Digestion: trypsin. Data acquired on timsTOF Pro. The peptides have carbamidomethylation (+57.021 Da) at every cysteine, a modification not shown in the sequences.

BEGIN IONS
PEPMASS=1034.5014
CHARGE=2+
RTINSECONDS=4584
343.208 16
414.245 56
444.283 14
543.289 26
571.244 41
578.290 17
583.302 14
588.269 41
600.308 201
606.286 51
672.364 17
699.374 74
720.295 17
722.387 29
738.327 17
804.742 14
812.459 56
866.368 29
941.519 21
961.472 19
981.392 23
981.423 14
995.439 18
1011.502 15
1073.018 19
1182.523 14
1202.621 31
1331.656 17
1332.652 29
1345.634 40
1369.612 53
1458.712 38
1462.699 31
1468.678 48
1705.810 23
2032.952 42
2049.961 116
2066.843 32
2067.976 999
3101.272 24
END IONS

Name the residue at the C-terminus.
Arginine, i.e. R.

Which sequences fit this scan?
{"FSQSGVMEDFQLVGEAPAR": "secure"}

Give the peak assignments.
y3 343.208 | y4 414.245 | y5 543.289 | a6 578.290 | b6-H2O 588.269 | y6 600.308 | b6 606.286 | y7 699.374 | b7-NH3 720.295 | y8 812.459 | b8 866.368 | b9 981.392 | y11 1202.621 | y12 1331.656 | b12 1369.612 | y13 1462.699 | b13 1468.678 | y16 1705.810 | prec 2067.976

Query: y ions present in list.
y3, y4, y5, y6, y7, y8, y11, y12, y13 and y16.

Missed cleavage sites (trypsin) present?
No missed sites.